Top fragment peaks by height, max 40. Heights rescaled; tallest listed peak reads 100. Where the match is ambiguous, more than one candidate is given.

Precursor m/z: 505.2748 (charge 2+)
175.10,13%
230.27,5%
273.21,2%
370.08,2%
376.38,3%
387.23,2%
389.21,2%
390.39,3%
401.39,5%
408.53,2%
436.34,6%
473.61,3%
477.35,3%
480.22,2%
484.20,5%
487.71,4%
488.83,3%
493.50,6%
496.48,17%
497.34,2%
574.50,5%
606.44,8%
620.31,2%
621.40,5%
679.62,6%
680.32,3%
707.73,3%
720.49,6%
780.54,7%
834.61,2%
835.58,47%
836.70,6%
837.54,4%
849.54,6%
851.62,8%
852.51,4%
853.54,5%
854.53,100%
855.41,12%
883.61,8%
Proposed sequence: (tmtpro)-MSSPAGR
Confidence in the match: very weak
Alternatives: (tmtpro)-MPSASGR [very weak]; (tmtpro)-MSPTGGR [very weak]
More than one sequence is compatible with the scan.
Peak assignments (first sequence): 175.10 is y1 | 574.50 is y6 | 436.34 is b1 | 835.58 is b6 | 408.53 is a1 | 496.48 is prec-H2O 2+ | 836.70 is b6 isotope

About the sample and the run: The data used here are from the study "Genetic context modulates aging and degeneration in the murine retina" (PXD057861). Organism: Mus musculus. The sample: material: retina; mixed conditions: nine mouse strains at 4, 12 and 18 months, both sexes, plus pooled carrier channel. Cleaved with trypsin. The instrument in this experiment was Orbitrap Eclipse; ions were fragmented by CID. Fragment masses are of low resolution, good to about 0.5 m/z.